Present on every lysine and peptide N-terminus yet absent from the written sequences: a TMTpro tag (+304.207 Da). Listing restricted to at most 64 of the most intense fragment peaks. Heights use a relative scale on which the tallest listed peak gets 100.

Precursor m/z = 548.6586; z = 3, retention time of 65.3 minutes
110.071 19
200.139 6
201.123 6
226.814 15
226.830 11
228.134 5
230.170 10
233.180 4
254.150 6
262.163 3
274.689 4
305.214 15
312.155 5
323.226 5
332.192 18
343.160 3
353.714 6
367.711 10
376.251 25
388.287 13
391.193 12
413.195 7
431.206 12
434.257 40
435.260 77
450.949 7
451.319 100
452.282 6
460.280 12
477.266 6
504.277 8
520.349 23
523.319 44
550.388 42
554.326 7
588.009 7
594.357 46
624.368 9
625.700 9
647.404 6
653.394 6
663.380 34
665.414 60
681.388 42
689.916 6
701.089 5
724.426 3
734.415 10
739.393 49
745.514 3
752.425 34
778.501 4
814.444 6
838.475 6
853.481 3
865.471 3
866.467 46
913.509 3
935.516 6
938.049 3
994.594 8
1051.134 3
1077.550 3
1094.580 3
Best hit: AFASANIDVK (confidence 99%)
Annotated peaks:
110.071 19 ?
200.139 6 internal NI-CO
201.123 6 ?
226.814 15 ?
226.830 11 ?
228.134 5 internal NI
230.170 10 ?
233.180 4 ?
254.150 6 ?
262.163 3 ?
274.689 4 ?
305.214 15 intact tag
312.155 5 ?
323.226 5 ?
332.192 18 ?
343.160 3 internal NID
353.714 6 ?
367.711 10 ?
376.251 25 b1
388.287 13 ?
391.193 12 ?
413.195 7 ?
431.206 12 ?
434.257 40 ?
435.260 77 ?
450.949 7 ?
451.319 100 y1
452.282 6 ?
460.280 12 ?
477.266 6 ?
504.277 8 ?
520.349 23 ?
523.319 44 b2
550.388 42 y2
554.326 7 ?
588.009 7 ?
594.357 46 b3
624.368 9 ?
625.700 9 ?
647.404 6 y3-H2O
653.394 6 a4
663.380 34 b4-H2O
665.414 60 y3
681.388 42 b4
689.916 6 ?
701.089 5 ?
724.426 3 a5
734.415 10 b5-H2O
739.393 49 ?
745.514 3 ?
752.425 34 b5
778.501 4 y4
814.444 6 ?
838.475 6 a6
853.481 3 ?
865.471 3 ?
866.467 46 b6
913.509 3 ?
935.516 6 ?
938.049 3 ?
994.594 8 ?
1051.134 3 ?
1077.550 3 b8-NH3
1094.580 3 b8

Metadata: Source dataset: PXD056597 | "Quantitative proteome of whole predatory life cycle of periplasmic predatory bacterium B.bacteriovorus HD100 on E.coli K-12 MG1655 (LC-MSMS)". This one is from Bdellovibrio bacteriovorus HD100. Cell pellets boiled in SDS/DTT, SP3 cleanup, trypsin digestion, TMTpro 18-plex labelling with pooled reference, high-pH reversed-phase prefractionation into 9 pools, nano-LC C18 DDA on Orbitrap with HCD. Sample conditions: strain: HD100 and K-12 MG1655; material: cell pellet; genotype: wild type; medium: Ca/HEPES buffer. The proteins were cleaved with trypsin. These spectra were measured on Orbitrap Fusion Lumos.